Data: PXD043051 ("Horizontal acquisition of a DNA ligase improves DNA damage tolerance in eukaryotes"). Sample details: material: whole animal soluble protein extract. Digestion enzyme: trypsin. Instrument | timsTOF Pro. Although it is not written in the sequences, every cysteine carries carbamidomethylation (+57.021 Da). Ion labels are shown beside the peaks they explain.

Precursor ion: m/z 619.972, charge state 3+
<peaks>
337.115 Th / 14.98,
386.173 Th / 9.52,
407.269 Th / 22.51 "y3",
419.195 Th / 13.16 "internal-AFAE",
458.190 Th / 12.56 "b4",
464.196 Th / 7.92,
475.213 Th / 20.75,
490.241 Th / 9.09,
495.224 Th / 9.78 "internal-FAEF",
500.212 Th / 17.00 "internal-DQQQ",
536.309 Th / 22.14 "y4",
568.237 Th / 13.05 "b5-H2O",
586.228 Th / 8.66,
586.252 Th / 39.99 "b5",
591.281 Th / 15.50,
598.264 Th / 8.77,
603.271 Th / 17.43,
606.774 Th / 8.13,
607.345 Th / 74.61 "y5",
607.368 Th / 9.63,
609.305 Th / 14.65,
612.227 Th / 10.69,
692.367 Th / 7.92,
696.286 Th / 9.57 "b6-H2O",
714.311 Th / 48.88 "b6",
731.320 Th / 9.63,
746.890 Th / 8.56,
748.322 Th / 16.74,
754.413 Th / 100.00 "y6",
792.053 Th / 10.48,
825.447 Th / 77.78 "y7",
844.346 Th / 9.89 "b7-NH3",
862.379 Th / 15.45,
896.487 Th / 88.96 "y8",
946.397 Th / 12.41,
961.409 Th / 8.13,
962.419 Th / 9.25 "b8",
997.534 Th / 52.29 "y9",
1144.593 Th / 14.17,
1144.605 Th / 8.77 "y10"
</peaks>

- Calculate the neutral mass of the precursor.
  Neutral mass = 3 × (m/z − 1.00728) = 1856.894 Da.

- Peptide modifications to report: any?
  Modifications to report: none.

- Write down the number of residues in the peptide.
  Its length is 16 residues.

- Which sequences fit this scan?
  DVDQQQFTAAFAEFLK, probability 0.99

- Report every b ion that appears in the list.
  b4, b5, b6 and b8.

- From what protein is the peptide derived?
  Small ribosomal subunit protein eS19 (BJG266_LOCUS12226, A0A815A680, Adineta steineri), residues 11 to 26.

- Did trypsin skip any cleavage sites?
  None present.